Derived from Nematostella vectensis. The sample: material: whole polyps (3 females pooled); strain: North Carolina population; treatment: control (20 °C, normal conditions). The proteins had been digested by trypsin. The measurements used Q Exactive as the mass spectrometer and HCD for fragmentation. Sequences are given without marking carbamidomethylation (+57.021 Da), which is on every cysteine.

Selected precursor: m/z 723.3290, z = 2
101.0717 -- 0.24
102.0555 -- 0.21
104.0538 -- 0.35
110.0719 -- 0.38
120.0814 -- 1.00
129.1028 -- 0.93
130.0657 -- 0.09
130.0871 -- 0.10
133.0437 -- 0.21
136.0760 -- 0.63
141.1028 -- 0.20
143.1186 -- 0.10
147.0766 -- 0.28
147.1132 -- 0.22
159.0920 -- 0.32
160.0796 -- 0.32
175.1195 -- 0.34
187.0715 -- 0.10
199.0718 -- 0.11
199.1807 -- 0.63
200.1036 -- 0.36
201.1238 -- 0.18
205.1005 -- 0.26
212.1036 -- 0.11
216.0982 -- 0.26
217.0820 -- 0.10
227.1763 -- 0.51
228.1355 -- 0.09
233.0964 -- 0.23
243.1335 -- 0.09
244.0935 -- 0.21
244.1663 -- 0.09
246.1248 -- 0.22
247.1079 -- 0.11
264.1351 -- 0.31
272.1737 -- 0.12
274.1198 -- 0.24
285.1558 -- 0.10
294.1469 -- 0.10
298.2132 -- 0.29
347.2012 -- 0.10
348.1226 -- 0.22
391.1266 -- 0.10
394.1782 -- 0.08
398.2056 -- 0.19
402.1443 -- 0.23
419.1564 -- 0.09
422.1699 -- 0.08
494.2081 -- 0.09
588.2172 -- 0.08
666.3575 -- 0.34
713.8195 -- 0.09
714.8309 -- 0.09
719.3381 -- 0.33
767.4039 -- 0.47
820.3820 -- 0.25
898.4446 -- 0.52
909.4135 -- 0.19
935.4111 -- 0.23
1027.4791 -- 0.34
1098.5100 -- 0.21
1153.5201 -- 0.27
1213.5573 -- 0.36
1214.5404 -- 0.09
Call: MTDAEMTGYVATR - 99%
Formula: C59H96N16O22S2
Theoretical neutral mass: 1444.6327 Da
Error: +7.5 ppm
Backbone bonds with an ion: 8 of 12
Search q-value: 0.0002
Protein's organism: Nematostella vectensis
Explained peaks: {"136.0760": "imm. Y", "898.4446": "y8", "767.4039": "y7", "1213.5573": "y11", "104.0538": "imm. M", "175.1195": "y1", "666.3575": "y6", "1027.4791": "y9", "205.1005": "a2", "233.0964": "b2", "348.1226": "b3", "102.0555": "imm. E", "1098.5100": "y10", "347.2012": "y3", "419.1564": "b4"}